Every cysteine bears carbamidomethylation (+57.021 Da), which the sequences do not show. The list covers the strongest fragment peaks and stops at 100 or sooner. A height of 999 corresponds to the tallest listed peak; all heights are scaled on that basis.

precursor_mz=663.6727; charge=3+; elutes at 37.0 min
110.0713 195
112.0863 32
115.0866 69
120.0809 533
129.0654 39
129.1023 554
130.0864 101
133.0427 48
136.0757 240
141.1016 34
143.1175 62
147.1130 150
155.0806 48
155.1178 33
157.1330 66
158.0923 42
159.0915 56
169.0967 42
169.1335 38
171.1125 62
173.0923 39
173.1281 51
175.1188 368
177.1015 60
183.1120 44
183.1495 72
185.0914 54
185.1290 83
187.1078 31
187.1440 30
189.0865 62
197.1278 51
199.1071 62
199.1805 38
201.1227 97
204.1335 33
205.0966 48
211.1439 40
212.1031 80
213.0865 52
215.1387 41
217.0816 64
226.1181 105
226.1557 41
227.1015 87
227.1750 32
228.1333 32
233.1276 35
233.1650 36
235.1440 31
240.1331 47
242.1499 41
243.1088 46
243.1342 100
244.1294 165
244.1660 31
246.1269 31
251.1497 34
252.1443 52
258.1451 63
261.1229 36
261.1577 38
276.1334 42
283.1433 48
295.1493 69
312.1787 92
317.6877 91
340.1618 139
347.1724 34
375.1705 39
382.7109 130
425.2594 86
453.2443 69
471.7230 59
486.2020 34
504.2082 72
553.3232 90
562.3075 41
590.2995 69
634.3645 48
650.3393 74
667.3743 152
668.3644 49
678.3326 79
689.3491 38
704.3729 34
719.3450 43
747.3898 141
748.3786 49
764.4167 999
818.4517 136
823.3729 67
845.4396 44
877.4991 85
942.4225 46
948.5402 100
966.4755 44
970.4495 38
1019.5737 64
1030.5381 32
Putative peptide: MDKEYVGFAALPNQLHR - 99%
Mods: none; Share of listed intensity explained: 57%; Measured neutral mass: 1987.996 Da
Assignments:
imm H 110.0713
imm R-NH3 112.0863
imm F 120.0809
imm Y 136.0757
internal AL-CO 157.1330
y1-NH3 158.0923
y1 175.1188
internal GF-CO 177.1015
internal LP-CO 183.1495
internal AL 185.1290
internal GF 205.0966
internal LP 211.1439
internal PN 212.1031
internal KE-H2O 240.1331
internal QL 242.1499
internal NQ 243.1088
internal DK 244.1294
internal LH 251.1497
internal KE 258.1451
internal GFA 276.1334
y2-NH3 295.1493
y2 312.1787
internal PNQ 340.1618
a3 347.1724
b3 375.1705
y6++ 382.7109
y3 425.2594
internal LPNQ 453.2443
b4-H2O 486.2020
b4 504.2082
y4 553.3232
y5-NH3 650.3393
y5 667.3743
y6-NH3 747.3898
y6 764.4167
b7 823.3729
y7 877.4991
y8 948.5402
b8 970.4495
y9 1019.5737

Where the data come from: Fragment ions were generated by HCD. These are synthetic peptides, not a digest.